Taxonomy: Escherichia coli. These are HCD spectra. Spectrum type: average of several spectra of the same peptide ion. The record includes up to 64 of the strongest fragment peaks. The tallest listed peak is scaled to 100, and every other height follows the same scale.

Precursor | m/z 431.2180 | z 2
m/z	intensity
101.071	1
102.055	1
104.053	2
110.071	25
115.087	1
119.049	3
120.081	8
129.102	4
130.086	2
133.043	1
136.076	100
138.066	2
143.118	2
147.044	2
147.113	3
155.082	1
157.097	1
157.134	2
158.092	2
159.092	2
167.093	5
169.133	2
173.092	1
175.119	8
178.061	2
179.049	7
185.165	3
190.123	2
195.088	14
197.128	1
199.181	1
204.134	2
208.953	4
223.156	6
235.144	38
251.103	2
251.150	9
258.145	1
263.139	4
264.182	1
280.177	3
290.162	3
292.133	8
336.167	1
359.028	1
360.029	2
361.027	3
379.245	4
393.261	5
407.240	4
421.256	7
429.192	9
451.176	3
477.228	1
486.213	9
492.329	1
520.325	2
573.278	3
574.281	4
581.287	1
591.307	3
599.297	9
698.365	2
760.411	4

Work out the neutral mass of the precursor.
860.421 Da, where the mass equals 2 times (m/z − 1.00728).

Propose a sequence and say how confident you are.
YVIGHLC[+57.0215] (99%)

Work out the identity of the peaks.
immonium H 110.071, immonium C(cam) 133.043, immonium Y 136.076, internal GH-CO 167.093, y1 179.049, internal GH 195.088, internal HL-CO 223.156, a2 235.144, internal HL 251.150, b2 263.139, y2 292.133, internal VIGH 407.240, internal IGHL 421.256, y3 429.192, y4 486.213, y5 599.297, y6 698.365

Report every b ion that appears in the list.
b2.

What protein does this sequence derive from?
Leu/Ile/Val-binding protein (livJ, P0AD96), residues 95 to 101; the same sequence is also encoded elsewhere (other genes: 1).

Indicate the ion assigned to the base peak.
The peak at m/z 136.076 is immonium Y: the immonium ion of tyrosine.